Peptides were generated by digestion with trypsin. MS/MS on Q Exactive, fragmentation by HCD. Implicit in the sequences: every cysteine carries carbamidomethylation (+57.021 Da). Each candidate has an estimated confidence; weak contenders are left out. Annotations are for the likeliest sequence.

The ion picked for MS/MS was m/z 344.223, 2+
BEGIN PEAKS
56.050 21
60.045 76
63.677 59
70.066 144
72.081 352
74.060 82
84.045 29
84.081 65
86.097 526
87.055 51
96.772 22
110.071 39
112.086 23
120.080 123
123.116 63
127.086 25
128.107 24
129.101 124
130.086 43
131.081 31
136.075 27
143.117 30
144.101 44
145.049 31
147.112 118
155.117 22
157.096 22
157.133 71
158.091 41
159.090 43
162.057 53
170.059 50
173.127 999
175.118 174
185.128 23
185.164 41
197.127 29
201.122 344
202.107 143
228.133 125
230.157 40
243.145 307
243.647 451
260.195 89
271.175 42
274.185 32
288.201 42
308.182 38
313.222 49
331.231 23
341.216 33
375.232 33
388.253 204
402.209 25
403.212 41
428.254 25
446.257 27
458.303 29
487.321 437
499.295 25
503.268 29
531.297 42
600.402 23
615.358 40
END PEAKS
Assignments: 147.112 y1 +K | 260.195 y2 +L | 331.231 y3 +A | 388.253 y4 +G | 487.321 y5 +V | 600.402 y6 +L | 201.122 b2 +SL | 129.101 y1-H2O | 130.086 y1-NH3 | 313.222 y3-H2O | 60.045 a1 | 173.127 a2 | 157.096 int(VG) | 157.133 int(AL-CO) | 185.128 int(AL) | 228.133 int(VGA) | 341.216 int(LVGA) | 72.081 imm V | 84.081 imm K-NH3 | 86.097 imm L/I
Assignment: SLVGALK
How sure: 99%
Elemental formula: C31H58N8O9 | Share of listed intensity explained: 58% | Bonds covered: 6 of 6 | Peptide ends: one end was not made by the enzyme